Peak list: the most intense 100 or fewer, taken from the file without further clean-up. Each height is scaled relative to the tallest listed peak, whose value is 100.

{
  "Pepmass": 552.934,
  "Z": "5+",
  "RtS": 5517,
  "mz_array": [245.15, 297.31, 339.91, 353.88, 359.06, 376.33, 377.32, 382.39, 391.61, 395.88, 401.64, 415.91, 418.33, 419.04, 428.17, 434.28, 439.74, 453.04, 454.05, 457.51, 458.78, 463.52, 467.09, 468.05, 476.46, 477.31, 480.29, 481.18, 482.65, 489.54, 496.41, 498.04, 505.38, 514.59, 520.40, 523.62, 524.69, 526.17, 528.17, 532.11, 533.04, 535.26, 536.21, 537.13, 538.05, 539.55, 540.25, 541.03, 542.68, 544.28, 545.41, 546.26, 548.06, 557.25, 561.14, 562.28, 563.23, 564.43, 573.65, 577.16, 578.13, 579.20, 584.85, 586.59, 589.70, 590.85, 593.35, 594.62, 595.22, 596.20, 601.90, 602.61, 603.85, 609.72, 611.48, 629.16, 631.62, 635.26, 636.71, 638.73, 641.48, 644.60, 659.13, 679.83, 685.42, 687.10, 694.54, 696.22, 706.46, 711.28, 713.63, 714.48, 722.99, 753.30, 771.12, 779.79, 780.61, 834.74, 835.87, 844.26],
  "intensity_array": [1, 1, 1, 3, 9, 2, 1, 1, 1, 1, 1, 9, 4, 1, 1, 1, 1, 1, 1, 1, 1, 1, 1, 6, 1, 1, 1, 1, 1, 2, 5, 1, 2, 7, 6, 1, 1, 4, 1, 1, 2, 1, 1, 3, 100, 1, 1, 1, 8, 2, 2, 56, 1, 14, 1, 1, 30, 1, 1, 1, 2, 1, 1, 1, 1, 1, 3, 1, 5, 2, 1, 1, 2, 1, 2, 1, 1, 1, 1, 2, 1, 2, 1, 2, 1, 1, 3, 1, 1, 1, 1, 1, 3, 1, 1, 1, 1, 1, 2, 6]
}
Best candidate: (+229.16)-LHIIEVGTPPTGNQPFPK(+229.16)K(+229.16), probability 0.99
Theoretical neutral mass: 2759.6307 Da
Explained intensity: 45%
Backbone bonds with an ion: 12 of 18
Residues the ladder does not order: L1-I3, P10-T11, N13-Q14, P17-K19
Annotated peaks:
353.88	b4^2+
415.91	y3^2+
418.33	b5^2+
468.05	b6^2+
489.54	y4^2+
496.41	b7^2+
538.05	y5^2+
557.25	y11^3+
593.35	b3
595.22	b9^2+
694.54	b11^2+
722.99	b12^2+
844.26	b14^2+

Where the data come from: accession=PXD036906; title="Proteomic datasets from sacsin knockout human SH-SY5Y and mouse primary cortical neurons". The sample material stems from Mus musculus. The digest was prepared with trypsin. Fragmentation technique: CID. Fragments were measured at unit resolution, so match them within 0.5 m/z.